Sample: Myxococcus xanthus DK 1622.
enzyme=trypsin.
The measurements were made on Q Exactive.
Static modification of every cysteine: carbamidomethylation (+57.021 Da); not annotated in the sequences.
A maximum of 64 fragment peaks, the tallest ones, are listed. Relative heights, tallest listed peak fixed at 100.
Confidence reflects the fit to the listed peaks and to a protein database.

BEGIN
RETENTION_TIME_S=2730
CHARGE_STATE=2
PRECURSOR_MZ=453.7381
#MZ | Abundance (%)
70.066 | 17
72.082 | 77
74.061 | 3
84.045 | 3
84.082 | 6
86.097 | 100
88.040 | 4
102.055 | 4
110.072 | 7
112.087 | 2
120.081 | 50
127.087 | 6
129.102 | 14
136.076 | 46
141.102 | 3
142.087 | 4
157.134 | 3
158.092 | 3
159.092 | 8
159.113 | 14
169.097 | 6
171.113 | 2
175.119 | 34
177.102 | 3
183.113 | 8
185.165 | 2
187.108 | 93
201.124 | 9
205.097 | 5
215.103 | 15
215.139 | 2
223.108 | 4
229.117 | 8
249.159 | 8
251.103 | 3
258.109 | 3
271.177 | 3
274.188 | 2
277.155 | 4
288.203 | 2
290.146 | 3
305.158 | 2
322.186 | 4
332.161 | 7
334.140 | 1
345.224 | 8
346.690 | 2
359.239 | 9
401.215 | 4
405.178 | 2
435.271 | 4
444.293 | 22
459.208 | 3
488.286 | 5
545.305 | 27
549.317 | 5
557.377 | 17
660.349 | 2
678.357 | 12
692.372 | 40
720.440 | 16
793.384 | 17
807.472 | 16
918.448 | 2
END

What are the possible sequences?
DVFGEAIR - 0.99

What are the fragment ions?
ion	m/z
V immonium	72.082
E-H2O immonium	84.045
L/I immonium	86.097
a1	88.040
E immonium	102.055
R-NH3 immonium	112.087
F immonium	120.081
y1-NH3	158.092
y1	175.119
int. FG-CO	177.102
a2	187.108
int. FG	205.097
b2	215.103
int. GEA	258.109
y2-NH3	271.177
y2	288.203
int. FGE	334.140
y6(2+)	346.690
y3	359.239
int. FGEA	405.178
y4	488.286
y5	545.305
y6	692.372